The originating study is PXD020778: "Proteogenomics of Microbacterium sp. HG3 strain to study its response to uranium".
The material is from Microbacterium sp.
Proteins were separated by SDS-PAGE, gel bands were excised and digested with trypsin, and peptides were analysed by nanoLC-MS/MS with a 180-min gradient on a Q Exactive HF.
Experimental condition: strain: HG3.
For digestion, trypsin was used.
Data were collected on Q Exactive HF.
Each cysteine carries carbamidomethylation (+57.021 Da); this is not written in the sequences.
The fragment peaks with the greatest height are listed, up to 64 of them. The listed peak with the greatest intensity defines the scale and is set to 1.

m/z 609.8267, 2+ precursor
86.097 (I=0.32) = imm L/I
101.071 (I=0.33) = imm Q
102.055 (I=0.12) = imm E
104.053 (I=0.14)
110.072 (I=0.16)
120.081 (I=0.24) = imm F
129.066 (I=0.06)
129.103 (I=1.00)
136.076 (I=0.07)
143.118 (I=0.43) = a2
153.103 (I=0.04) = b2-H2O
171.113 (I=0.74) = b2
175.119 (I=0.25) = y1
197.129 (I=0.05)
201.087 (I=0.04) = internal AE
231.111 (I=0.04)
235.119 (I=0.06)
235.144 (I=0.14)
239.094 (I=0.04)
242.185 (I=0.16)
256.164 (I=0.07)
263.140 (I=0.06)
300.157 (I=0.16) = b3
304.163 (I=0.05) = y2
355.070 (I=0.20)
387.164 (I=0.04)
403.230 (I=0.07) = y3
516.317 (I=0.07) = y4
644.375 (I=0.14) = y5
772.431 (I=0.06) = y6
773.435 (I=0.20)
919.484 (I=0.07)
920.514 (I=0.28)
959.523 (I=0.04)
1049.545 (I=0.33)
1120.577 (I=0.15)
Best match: VAEFQQIVER (confidence 0.99)
PTMs: none | Calculated monoisotopic mass: 1217.6404 Da | Error: -1.3 ppm | Bonds covered: 8 of 9 | Measured neutral mass: 1217.639 Da